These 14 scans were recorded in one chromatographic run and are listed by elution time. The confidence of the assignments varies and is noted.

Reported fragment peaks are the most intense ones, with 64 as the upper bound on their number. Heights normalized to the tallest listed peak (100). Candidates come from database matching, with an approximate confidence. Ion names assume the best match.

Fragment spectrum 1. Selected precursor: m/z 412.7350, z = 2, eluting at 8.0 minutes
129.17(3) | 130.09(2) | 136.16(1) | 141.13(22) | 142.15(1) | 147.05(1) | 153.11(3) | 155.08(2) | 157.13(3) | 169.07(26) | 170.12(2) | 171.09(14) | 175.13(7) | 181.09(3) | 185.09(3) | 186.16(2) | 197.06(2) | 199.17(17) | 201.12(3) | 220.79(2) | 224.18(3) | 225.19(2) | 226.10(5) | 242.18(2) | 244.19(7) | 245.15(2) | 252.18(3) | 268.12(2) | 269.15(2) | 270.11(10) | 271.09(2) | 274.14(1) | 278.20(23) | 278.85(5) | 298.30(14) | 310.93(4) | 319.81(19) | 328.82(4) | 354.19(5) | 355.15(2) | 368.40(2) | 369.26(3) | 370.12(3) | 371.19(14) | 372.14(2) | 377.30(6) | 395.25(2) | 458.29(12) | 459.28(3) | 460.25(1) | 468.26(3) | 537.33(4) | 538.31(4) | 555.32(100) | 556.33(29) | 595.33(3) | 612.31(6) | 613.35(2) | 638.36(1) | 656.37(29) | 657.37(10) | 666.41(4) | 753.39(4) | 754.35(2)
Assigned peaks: y1 +R 175.13; y2 +V 274.14; y3 +P 371.19; y4 +S 458.29; y5 +P 555.32; y5 2+ 278.20; y6 +T 656.37; y7 +P 753.39; y7 2+ 377.30; b2 +AP 169.07; b3 +T 270.11; y1-H2O 157.13; y3-NH3 354.19; y5-H2O 537.33; y6-H2O 2+ 319.81; b3-H2O 252.18; a2 141.13; y3 13C 372.14; y4 13C 459.28; y5 13C 556.33; y6 13C 657.37; y7 13C 754.35
Possible sequences:
1. APTPSPVR (confidence 0.98)
Mods: none
Mass error: +0.3 ppm
Share of listed intensity explained: 69%
Stretches of unproven order: none

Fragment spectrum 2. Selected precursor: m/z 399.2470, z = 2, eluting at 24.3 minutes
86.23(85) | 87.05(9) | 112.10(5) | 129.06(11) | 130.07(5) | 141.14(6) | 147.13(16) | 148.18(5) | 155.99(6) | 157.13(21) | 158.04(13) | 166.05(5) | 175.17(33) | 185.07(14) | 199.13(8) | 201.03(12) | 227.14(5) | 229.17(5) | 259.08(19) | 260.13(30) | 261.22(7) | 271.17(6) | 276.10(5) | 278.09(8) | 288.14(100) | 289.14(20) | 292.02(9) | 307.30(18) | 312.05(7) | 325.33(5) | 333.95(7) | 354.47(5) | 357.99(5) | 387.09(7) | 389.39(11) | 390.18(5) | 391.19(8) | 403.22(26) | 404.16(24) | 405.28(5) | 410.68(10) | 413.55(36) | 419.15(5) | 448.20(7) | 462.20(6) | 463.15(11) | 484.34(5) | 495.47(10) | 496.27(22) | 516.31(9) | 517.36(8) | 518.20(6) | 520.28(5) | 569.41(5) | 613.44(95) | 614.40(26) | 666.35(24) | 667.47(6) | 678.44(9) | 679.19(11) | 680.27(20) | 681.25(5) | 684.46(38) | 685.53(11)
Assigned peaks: y1 +R 175.17; y2 +L 288.14; y4 +EV 516.31; y5 +P 613.44; y5 2+ 307.30; y6 +A 684.46; b2 +IA 185.07; y2-NH3 271.17; a2 or y1-H2O 157.13; y5 13C 614.40; y6 13C 685.53
Possible sequences:
1. IAPEVLR (confidence 0.30)
2. LAPEVLR (confidence 0.30)
3. LAPEVIR (confidence 0.30)
The I/L forms fit the peaks equally well.

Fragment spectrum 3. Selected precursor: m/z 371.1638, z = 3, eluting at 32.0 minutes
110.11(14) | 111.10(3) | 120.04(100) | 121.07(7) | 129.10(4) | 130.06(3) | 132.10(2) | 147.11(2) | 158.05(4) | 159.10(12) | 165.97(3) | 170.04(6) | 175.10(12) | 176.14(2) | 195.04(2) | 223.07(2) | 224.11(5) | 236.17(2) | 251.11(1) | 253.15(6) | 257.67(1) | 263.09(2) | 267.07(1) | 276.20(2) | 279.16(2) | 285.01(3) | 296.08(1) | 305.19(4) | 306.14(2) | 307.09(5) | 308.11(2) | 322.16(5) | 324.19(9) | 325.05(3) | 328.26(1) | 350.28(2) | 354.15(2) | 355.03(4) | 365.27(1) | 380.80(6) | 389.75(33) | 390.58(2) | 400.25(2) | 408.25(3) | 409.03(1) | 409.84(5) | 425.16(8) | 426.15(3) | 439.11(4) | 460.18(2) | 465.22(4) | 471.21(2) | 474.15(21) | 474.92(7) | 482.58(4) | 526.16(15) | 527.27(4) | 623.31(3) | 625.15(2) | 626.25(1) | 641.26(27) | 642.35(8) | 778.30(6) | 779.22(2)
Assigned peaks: y1 +R 175.10; y2 +F 322.16; y3 +C 425.16; y4 +T 526.16; y5 +D 641.26; y6 +H 778.30; y6 2+ 389.75; b3 +FWH 471.21; y1-NH3 158.05; y7-NH3 2+ or y7-H2O 2+ 474.15; immonium H 110.11; immonium F 120.04; immonium W 159.10; y3 13C 426.15; y4 13C 527.27; y5 13C 642.35; y6 13C 779.22
Possible sequences:
1. FWHDTCFR (confidence 0.90)

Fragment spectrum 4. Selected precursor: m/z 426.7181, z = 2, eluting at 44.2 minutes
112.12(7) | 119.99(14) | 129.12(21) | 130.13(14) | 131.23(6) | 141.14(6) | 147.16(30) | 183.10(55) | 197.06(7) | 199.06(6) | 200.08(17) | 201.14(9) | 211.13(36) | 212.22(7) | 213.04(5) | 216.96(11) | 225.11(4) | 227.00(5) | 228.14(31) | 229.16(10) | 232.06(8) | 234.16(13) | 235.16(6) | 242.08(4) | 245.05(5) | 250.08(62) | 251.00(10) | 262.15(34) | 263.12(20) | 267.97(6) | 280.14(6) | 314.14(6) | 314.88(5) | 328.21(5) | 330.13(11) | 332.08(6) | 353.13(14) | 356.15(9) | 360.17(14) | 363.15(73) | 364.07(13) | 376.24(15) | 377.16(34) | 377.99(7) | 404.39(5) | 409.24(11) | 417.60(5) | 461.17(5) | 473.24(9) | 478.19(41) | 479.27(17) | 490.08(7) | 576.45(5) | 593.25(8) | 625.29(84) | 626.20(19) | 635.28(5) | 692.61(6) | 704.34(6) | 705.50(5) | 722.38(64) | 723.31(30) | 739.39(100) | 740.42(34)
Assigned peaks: y1 +K 147.16; y2 +C 250.08; y3 +L 363.15; y4 +D 478.19; y5 +F 625.29; y6 +N 739.39; b2 +LN 228.14; b4 +FD 490.08; y1-H2O 129.12; y2-H2O 232.06; y4-NH3 461.17; b2-NH3 211.13; b4-NH3 473.24; a2 200.08; immonium F 119.99; y3 13C 364.07; y4 13C 479.27; y5 13C 626.20; y6 13C 740.42
Possible sequences:
1. LNFDLCK (confidence 0.90)

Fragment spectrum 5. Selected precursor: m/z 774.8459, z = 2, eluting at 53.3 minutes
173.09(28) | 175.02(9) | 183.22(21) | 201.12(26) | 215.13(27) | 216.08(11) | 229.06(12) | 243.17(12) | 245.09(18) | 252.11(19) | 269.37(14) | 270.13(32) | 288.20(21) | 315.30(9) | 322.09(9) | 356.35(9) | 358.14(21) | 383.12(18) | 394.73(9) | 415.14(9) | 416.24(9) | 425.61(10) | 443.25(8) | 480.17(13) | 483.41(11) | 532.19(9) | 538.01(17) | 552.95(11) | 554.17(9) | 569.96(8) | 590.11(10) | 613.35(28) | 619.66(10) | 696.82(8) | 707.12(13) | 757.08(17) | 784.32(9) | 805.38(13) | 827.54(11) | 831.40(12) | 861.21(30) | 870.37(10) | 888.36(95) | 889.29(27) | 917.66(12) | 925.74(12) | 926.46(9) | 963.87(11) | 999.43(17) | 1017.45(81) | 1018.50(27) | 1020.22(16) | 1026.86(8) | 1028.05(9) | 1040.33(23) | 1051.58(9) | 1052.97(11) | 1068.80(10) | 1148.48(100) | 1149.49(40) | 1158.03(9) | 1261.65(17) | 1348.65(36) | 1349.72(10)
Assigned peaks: y1 +R 175.02; y2 +F 322.09; y4 +YQ 613.35; y6 +CD 831.40; y6 2+ 416.24; y7 +G 888.36; y8 +E 1017.45; y9 +M 1148.48; y10 +L 1261.65; y11 +S 1348.65; b2 +VT 201.12; b3 +S 288.20; b5 +LM 532.19; y7-H2O 870.37; y8-H2O 999.43; b2-H2O 183.22; b3-H2O 270.13; a2 173.09; y7 13C 889.29; y8 13C 1018.50; y9 13C 1149.49; y11 13C 1349.72
Possible sequences:
1. VTSLMEGCDYQFR (confidence 0.90)

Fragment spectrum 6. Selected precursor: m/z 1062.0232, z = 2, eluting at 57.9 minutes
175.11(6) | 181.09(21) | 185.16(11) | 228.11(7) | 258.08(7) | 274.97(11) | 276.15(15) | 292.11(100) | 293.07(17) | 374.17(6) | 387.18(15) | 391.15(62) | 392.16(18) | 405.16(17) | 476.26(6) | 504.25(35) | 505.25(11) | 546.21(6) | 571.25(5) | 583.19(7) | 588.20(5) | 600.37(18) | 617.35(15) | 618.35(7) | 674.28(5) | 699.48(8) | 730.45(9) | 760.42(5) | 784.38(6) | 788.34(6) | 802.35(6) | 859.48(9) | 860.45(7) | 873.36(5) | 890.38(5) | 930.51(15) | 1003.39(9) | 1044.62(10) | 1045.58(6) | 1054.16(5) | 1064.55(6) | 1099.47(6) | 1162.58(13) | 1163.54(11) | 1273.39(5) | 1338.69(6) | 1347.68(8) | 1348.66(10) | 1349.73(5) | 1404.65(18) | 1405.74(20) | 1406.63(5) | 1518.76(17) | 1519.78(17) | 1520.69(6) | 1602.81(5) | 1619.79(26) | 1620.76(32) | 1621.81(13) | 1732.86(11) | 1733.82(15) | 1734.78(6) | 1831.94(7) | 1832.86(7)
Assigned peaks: y2 +EK 276.15; y3 +E 405.16; y5 +IV 617.35; y6 +L 730.45; y7 +E 859.48; y8 +A 930.51; y10 +CE 1162.58; y12 +GQ 1347.68; y12 2+ 674.28; y13 +G 1404.65; y14 +N 1518.76; y16 +IT 1732.86; y17 +V 1831.94; b2 +YQ 292.11; b3 +V 391.15; b10 1064.55; y2-H2O 258.08; y3-H2O 387.18; y5-NH3 600.37; b2-NH3 274.97; b3-NH3 374.17; b5-NH3 588.20; a4 476.26; y4 or b4 504.25; y15 or b15 1619.79; b3 13C 392.16; y5 13C 618.35; y10 13C 1163.54; y14 13C 1519.78; y16 13C 1733.82; y17 13C 1832.86
Possible sequences:
1. YQVITNGGQCEAELIVEEK (confidence 0.90)

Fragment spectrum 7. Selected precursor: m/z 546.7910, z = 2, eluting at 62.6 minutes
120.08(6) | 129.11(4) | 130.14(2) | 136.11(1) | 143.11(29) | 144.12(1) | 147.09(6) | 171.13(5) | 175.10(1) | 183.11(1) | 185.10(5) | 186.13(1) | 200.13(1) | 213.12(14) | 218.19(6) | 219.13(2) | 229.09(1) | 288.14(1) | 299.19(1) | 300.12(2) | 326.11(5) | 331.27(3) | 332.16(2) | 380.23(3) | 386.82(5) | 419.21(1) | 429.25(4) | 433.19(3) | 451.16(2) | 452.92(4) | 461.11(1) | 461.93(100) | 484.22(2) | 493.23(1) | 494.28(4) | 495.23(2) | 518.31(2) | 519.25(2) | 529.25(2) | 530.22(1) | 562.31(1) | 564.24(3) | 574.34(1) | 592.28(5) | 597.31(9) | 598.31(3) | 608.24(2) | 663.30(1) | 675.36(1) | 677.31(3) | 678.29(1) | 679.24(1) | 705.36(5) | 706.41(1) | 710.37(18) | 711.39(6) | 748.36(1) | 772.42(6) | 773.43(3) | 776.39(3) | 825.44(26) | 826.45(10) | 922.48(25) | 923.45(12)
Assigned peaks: y1 +K 147.09; y2 +A 218.19; y3 +L 331.27; y4 +Y 494.28; y5 +C 597.31; y6 +L 710.37; y7 +D 825.44; y8 +P 922.48; y8 2+ 461.93; b2 +GL 171.13; y1-H2O 129.11; a2 143.11; y5 13C 598.31; y6 13C 711.39; y7 13C 826.45; y8 13C 923.45
Possible sequences:
1. GLPDLCYLAK (confidence 0.90)

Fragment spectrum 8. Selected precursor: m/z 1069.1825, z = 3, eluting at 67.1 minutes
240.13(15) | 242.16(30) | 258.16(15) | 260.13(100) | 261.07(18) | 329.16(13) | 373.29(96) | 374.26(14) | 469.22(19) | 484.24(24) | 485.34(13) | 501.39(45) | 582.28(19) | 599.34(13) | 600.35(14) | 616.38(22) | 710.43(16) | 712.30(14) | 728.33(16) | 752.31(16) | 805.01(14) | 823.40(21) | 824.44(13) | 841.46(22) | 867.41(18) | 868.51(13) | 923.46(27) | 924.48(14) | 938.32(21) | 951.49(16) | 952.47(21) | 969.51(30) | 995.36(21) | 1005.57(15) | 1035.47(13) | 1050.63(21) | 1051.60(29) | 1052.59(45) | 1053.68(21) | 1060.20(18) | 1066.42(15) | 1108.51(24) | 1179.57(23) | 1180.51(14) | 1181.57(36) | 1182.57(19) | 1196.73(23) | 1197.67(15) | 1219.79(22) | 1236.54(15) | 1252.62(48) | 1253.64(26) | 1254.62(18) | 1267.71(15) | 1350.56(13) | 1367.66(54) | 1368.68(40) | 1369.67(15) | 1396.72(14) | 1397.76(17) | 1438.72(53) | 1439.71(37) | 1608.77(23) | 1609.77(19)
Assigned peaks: no assignments
Possible sequences: no peptide assigned

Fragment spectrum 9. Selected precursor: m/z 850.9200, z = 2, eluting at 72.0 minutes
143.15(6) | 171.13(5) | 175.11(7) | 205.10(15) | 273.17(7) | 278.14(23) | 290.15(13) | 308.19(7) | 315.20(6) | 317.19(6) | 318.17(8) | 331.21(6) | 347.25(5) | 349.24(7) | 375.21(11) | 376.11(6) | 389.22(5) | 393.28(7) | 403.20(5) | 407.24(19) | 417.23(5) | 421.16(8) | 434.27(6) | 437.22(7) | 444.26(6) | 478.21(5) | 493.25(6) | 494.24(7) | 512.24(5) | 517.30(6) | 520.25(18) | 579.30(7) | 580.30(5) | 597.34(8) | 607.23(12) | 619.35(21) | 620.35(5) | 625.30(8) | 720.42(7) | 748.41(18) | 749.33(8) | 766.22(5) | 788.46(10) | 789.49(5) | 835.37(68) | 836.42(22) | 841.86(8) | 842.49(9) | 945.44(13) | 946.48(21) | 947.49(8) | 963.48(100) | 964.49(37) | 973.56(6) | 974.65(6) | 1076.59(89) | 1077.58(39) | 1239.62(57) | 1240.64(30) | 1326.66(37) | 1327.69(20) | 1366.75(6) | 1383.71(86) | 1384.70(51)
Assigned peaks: y1 +R 175.11; y2 +C 278.14; y3 +E 407.24; y4 +I 520.25; y5 +V 619.35; y6 +E 748.41; y7 +S 835.37; y8 +Q 963.48; y9 +L 1076.59; y10 +Y 1239.62; y11 +S 1326.66; y12 +G 1383.71; b2 +FG 205.10; b3 +I 318.17; b4 +G 375.21; b6 +SY 625.30; y3-H2O 389.22; y8-H2O 945.44; y8-NH3 946.48; y12-NH3 1366.75; b5-H2O 444.26; b6-H2O 607.23; b7-H2O 720.42; a3 290.15; a4 347.25; a5 434.27; a6 597.34; p-H2O 2+ 841.86; y6 13C 749.33; y7 13C 836.42; y8-NH3 13C 947.49; y8 13C 964.49; y9 13C 1077.58; y10 13C 1240.64; y11 13C 1327.69; y12 13C 1384.70
Possible sequences:
1. FGIGSYLQSEVIECR (confidence 0.90)

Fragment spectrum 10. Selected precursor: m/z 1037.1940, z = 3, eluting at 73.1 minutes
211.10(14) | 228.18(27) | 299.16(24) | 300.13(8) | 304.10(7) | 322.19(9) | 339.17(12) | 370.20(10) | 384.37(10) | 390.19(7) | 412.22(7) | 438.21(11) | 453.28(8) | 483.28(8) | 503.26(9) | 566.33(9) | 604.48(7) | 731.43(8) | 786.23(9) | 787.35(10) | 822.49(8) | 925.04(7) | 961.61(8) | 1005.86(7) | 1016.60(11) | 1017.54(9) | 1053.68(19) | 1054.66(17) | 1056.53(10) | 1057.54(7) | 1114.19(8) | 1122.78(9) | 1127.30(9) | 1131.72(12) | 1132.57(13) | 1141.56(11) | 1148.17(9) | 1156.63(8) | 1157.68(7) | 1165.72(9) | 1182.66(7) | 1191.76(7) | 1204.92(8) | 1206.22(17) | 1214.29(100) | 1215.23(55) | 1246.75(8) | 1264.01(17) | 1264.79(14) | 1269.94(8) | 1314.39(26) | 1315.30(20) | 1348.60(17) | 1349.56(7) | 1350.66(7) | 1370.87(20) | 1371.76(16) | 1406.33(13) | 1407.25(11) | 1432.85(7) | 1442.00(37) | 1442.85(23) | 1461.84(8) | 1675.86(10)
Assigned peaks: y3 +GWK 390.19; y5 +TL 604.48; y7 +SM 822.49; y9 +GH 1016.60; y10 +D 1131.72; y12 +NC 1348.60; y13 +L 1461.84; y13 2+ 731.43; y15 +TL 1675.86; y19 2+ 1053.68; y21 2+ +SH 1165.72; y22 2+ +P 1214.29; y23 2+ +V 1264.01; y24 2+ +T 1314.39; y25 2+ +L 1370.87; y26 2+ +A 1406.33; y27 2+ +A 1442.00; y27 3+ 961.61; b2 +VQ 228.18; b3 +A 299.16; b4 +A 370.20; b5 +L 483.28; y21-H2O 2+ 1156.63; y27-H2O 2+ 1432.85; b2-NH3 211.10; b12-H2O 1246.75; y4 or b10 2+ 503.26; y10 2+ or b6-H2O 566.33; y12 13C 1349.56
Possible sequences:
1. VQAALTVPSHPYGITLLNCDGHSMTLGWK (confidence 0.90)

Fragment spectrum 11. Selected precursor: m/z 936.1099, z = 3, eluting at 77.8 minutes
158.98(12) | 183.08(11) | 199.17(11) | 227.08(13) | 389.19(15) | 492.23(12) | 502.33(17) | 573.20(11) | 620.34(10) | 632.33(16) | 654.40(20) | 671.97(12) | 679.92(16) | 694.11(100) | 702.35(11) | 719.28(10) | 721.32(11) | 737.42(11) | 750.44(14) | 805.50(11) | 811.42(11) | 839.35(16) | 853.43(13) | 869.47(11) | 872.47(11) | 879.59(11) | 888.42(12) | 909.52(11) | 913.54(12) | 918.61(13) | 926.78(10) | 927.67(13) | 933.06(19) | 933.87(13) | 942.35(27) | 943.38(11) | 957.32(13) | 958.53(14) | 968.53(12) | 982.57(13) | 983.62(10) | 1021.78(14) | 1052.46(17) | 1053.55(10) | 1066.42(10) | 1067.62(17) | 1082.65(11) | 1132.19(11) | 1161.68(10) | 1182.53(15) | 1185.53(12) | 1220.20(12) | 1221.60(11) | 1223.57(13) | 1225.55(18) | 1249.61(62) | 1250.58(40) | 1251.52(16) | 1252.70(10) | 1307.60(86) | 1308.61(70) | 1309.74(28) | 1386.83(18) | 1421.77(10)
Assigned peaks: y4 492.23; y5 +Q 620.34; y6 +V 719.28; y9 +MSE 1066.42; y12 +PGS 1307.60; y12 2+ 654.40; y17 2+ 933.06; b3 +[-17.0265]-QNY 389.19; b4 +L 502.33; b5 +A 573.20; b7 +EH 839.35; b8 +C 942.35; b11 +PPL 1249.61; b12 2+ +H 694.11; b13 2+ +I 750.44; b23 3+ 853.43; b17-H2O 2+ 927.67; a7 811.42; a11 1221.60; b8 13C 943.38; b11 13C 1250.58; y12 13C 1308.61
Possible sequences:
1. [-17.0265]-QNYLAEHCPPLHIPGSMSEVQELCK (confidence 0.90)

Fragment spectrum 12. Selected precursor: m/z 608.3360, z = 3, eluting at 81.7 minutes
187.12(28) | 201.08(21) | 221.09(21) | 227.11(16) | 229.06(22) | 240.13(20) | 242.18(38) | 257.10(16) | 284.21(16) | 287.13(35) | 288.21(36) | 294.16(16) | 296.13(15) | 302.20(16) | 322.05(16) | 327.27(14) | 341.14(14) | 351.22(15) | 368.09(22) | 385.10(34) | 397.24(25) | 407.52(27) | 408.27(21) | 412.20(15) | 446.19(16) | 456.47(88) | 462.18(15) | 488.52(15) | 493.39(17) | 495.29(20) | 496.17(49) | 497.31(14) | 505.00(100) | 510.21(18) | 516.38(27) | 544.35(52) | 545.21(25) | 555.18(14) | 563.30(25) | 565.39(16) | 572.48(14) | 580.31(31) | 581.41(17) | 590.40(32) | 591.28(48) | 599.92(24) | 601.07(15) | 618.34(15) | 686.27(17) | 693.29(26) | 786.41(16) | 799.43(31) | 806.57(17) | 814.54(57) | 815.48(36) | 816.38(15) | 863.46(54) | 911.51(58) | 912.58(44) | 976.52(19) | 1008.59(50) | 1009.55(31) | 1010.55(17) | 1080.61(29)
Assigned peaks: y3 +WLK 446.19; y5 +AT 618.34; y7 +PV 814.54; y8 +P 911.51; y8 2+ 456.47; y9 +P 1008.59; y9 2+ 505.00; b2 +LD 229.06; b7 686.27; y2-H2O 242.18; b4-H2O 397.24; a2 201.08; y8 13C 912.58
Possible sequences:
1. LDVSITGEPPPVATWLK (confidence 0.90)
Mods: none
Mass error: -0.8 ppm
Share of listed intensity explained: 32%
Stretches of unproven order: L1-D2, V3-G7, P11-V12, A13-T14, W15-K17

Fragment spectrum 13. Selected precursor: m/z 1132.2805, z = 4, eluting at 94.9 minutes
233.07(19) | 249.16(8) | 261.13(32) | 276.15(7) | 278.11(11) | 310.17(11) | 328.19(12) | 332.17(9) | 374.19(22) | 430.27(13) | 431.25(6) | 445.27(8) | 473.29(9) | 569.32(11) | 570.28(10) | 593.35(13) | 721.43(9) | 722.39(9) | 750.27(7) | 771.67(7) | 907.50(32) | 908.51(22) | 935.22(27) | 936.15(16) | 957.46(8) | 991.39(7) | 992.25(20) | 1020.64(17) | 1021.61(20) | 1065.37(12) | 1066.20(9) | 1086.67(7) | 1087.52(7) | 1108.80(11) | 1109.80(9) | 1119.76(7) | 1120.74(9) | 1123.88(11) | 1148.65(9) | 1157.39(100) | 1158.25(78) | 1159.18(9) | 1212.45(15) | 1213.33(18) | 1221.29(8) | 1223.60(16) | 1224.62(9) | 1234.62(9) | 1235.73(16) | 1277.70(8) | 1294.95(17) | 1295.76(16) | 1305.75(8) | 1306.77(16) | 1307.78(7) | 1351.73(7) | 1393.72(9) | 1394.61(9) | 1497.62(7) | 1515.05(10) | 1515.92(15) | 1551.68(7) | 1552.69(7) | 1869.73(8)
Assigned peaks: no assignments
Possible sequences: unknown

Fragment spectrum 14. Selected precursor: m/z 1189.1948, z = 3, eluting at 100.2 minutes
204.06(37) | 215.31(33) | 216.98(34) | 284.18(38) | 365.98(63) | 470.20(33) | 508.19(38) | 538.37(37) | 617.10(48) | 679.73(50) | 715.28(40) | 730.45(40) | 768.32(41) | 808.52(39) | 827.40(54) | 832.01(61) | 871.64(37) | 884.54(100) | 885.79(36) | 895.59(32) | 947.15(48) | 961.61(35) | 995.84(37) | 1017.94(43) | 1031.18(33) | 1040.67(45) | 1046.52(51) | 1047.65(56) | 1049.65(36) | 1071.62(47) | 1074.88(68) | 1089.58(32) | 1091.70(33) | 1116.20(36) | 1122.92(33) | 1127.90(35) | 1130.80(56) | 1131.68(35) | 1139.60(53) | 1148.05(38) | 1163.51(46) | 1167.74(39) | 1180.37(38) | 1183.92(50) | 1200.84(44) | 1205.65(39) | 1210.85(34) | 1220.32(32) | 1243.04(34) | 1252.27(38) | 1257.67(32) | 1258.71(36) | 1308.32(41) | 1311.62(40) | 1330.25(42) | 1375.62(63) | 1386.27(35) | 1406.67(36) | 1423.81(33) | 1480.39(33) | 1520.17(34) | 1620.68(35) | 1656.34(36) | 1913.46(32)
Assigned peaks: no assignments
Possible sequences: unidentified

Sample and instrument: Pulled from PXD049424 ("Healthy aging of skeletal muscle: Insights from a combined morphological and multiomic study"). Origin (species): Homo sapiens. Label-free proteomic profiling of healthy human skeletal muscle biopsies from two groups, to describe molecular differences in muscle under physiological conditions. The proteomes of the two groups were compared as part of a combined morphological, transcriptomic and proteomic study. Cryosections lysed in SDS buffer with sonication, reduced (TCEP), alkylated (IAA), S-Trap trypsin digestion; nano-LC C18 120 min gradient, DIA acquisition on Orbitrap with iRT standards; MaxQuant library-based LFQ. Sample details: material: skeletal muscle biopsy; clinical group: healthy (no neuromuscular disorder); extract: whole tissue protein lysate, tryptic digest. Digestion: trypsin. Instrument: Orbitrap Fusion Lumos, HCD. Fragments were measured at unit resolution, so match them within 0.5 m/z.